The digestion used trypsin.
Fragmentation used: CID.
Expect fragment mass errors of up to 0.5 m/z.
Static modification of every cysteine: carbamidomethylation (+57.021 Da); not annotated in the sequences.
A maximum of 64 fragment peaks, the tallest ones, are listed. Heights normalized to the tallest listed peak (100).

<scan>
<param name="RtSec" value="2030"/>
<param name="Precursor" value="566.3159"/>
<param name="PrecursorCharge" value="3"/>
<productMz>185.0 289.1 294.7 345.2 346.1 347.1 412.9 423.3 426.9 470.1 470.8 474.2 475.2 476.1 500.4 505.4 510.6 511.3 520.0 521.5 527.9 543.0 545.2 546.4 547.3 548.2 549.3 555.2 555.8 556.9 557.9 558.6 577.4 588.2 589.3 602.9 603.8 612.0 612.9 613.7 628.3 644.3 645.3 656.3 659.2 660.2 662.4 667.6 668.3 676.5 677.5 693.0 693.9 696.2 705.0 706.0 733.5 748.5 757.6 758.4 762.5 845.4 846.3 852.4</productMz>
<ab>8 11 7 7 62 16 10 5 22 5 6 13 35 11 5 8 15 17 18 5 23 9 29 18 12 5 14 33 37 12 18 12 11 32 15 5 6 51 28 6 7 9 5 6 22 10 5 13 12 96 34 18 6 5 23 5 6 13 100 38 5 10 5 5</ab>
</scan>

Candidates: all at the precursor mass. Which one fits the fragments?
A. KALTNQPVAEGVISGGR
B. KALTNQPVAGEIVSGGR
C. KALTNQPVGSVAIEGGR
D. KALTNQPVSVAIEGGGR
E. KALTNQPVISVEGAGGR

KALTNQPVSVAIEGGGR, choice D. Count the b and y ions that match: 15 for A, 16 for B, 12 for C, 22 for D and 13 for E.

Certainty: 0.99
Marked peaks: 676.5 b13++; 346.1 y4; 612.0 b12++; 475.2 y5; 555.2 b11++; 588.2 y6; 705.0 b14++; 426.9 b8++; 659.2 y7; 693.0 y14++; 520.0 b10++; 589.3 y6 M+1; 476.1 y5 M+1; 289.1 y3; 845.4 y9; 660.2 y7 M+1; 628.3 a6; 294.7 y6++; 733.5 b15++; 656.3 b6; 852.4 b8; 602.9 b12-H2O++; 846.3 y9 M+1; 423.3 y9++